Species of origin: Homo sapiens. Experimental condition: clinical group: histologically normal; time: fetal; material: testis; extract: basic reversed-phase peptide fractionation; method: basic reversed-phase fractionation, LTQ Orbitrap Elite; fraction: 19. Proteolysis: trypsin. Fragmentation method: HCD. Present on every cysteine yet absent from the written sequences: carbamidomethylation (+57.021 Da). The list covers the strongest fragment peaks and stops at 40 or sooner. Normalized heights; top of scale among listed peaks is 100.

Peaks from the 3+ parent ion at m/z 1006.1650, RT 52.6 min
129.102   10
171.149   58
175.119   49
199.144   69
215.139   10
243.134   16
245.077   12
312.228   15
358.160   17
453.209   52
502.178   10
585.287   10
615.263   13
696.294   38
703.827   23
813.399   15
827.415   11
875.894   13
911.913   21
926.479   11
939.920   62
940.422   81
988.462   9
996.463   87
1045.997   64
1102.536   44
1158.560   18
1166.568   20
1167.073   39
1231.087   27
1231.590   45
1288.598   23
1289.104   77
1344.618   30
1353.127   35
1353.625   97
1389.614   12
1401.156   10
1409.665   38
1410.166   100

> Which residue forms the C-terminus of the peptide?
That is arginine (R).

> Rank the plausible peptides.
#1 VVIEDEQLVLGASQEPVGRWDQDYDR: 99%

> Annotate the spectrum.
{"y1+": 175.119, "y3+": 453.209, "y5+": 696.294, "y11++": 703.827, "y14++": 875.894, "y16++": 939.920, "y17++": 996.463, "y18++": 1045.997, "y19++": 1102.536, "y20++": 1166.568, "y21++": 1231.087, "y22++": 1288.598, "y23++": 1353.127, "y24++": 1409.665, "b2+": 199.144, "b3+": 312.228, "b7+": 813.399, "b8+": 926.479, "y11-NH3+": 1389.614, "y23-NH3++": 1344.618, "y24-NH3++": 1401.156, "a2+": 171.149, "internal IE-CO": 215.139, "internal IE": 243.134, "internal ED": 245.077, "internal IED": 358.160, "internal EDEQ": 502.178, "y16++ iso1": 940.422, "y20++ iso1": 1167.073, "y21++ iso1": 1231.590, "y23++ iso1": 1353.625, "y24++ iso1": 1410.166}

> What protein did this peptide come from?
Twinfilin-2 (TWF2, Q6IBS0), residues 30 to 55.

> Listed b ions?
b2, b3, b7 and b8.

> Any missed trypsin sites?
1, after R19.